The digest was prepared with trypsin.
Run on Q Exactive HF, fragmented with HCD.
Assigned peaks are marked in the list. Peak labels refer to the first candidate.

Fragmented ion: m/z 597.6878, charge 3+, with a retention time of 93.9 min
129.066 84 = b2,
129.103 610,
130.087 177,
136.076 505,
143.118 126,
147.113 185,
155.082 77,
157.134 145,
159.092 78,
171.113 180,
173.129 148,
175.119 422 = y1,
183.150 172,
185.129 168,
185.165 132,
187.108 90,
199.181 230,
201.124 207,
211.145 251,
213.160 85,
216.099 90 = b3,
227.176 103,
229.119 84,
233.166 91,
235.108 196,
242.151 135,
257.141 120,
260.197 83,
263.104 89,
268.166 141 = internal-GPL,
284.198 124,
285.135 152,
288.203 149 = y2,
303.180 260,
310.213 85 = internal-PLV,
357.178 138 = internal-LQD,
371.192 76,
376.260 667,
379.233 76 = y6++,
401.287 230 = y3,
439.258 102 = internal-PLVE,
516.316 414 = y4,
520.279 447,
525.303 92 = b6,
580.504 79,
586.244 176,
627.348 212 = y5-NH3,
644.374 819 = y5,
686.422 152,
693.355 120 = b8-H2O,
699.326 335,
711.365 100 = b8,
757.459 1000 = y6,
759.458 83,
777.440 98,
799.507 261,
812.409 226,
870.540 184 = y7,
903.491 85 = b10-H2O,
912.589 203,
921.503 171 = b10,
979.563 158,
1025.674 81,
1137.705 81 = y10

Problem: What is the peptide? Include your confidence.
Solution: AGSPLVEGPLILQDILR, 0.99

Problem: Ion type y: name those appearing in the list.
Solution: y1, y2, y3, y4, y5, y6, y7 and y10.

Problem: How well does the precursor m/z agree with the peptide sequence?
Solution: From the calculated m/z, 597.6840, an error of +6.4 ppm follows.

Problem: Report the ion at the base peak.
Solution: The annotation at m/z 757.459 is y6, which stands for the last 6 residues (LQDILR), charge 1+.